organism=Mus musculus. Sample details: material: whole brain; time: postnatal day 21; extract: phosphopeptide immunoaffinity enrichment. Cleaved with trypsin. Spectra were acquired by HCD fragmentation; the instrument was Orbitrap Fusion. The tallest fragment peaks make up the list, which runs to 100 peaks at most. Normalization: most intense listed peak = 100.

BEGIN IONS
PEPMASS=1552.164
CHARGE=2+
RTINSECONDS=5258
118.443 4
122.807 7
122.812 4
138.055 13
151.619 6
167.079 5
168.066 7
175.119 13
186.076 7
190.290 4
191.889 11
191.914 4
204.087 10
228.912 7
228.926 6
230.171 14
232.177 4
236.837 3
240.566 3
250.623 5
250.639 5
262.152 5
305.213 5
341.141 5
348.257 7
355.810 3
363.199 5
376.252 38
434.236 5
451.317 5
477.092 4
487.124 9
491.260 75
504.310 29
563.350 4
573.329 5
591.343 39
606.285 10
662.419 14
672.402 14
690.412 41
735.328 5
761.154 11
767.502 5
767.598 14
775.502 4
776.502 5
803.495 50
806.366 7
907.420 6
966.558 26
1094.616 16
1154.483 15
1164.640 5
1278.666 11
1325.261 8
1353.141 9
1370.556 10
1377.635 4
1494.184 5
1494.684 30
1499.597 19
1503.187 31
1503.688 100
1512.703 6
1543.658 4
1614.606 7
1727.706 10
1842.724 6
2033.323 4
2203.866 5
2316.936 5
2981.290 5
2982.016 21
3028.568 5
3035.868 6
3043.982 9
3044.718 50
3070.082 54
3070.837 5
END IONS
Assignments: y1 +R 175.119 | y2 +S 262.152 | y3 +T 363.199 | y4 +A 434.236 | y5 +G 491.260 | y6 +D 606.285 | y7 +E 735.328 | y8 +A 806.366 | y9 +T 907.420 | y11 +SC[Carbamidomethyl] 1154.483 | y13 +SE 1370.556 | y14 +E 1499.597 | y16 +LD 1727.706 | y17 +D 1842.724 | b1 +[TMTpro]-A 376.252 | b2 +Q 504.310 | b3 +S 591.343 | b4 +V 690.412 | b5 +L 803.495 | b6 +Y 966.558 | b7 +Q 1094.616 | b3-H2O 573.329 | b4-H2O 672.402 | b9-H3PO4 1278.666 | a1 348.257 | a3 563.350 | a4 662.419 | a5 775.502 | precursor-H3PO4(2+) 1503.187 | precursor-NH3(2+) 1543.658 | tag ion 305.213 | precursor-H3PO4(2+) M+1 1503.688
Potential peptides:
* [TMTpro]-AQSVLYQS[Phospho]DLDESESC[Carbamidomethyl]TAEDGATSR (99%)
Modified residues: a TMTpro tag on the N-terminus, phosphorylation on S8 and carbamidomethylation on C16; Elemental formula: C116[13C]7H197N32[15N]2O55PS; Monoisotopic mass: 3102.3297 Da; Matched intensity: 59%; Bond coverage: 21 of 24; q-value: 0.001; From protein: Adhesion G protein-coupled receptor L1 (Adgrl1, Q80TR1); Position in protein: 1341-1365; Measured neutral mass: 3102.313 Da; Order not fixed by the main ion series: L10-D11, S13-E14, S15-C16